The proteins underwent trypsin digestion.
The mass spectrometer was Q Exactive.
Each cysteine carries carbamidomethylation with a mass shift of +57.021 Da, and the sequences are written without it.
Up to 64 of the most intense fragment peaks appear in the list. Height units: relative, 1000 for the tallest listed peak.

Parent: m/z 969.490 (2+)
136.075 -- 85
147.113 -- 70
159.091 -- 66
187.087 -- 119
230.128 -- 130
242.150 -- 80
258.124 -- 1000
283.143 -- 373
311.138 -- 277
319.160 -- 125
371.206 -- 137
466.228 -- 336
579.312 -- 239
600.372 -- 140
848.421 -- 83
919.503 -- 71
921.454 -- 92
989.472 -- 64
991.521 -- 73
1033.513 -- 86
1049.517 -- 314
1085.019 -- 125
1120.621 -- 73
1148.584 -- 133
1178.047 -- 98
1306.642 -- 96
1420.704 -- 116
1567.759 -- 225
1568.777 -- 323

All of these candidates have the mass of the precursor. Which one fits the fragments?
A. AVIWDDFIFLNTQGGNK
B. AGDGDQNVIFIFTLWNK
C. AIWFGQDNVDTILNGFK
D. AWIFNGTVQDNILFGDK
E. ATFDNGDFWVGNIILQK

D (AWIFNGTVQDNILFGDK).

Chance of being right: 0.99
Peak identities: y(1)+ = 147.11, W immonium = 159.09, a(2)+ = 230.13, b(2)+ = 258.12, y(3)+ = 319.16, b(3)+ = 371.21, y(4)+ = 466.23, y(5)+ = 579.31, y(8)+ = 921.45, y(9)+ = 1049.52, y(10)+ = 1148.58, y(12)+ = 1306.64, y(13)+ = 1420.70, y(14)+ = 1567.76